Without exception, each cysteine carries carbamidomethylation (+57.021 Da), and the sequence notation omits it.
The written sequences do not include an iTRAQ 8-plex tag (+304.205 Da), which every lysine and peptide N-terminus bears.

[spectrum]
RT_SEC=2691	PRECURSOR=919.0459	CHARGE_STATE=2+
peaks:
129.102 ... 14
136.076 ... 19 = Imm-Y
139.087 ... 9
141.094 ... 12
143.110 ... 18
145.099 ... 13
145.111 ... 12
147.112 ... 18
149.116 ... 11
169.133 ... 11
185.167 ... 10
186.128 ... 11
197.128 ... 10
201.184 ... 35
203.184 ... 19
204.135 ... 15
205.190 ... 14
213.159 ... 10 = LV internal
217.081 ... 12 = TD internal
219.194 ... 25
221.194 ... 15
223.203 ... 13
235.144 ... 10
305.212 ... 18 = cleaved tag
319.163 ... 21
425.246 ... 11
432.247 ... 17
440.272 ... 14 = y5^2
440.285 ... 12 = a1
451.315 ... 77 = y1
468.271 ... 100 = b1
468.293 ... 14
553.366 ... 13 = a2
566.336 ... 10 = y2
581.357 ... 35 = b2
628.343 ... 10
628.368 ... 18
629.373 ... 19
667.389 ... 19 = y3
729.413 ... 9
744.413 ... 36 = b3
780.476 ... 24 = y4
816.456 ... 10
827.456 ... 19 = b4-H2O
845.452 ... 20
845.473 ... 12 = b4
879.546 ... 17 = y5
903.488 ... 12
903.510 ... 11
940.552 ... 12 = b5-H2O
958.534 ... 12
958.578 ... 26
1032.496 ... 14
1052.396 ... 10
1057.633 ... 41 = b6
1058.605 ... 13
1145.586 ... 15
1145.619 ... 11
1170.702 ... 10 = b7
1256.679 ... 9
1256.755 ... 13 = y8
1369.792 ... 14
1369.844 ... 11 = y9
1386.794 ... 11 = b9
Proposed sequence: YLYTLVITDK (0.99)
Mods: only the fixed ones; Chemical formula: C73[13C]14H141N17[15N]2O23; Monoisotopic mass: 1836.0858 Da; Error: -4.7 ppm; Share of listed intensity explained: 48%; Species: Felis catus; Order not shown by the fragments: none

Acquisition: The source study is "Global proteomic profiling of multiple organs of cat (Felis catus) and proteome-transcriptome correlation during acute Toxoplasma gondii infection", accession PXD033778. Organism(s): Felis catus. Experimental condition: time: 7 days post-infection. Digestion was done with trypsin. Mass spectrometer: TripleTOF 5600.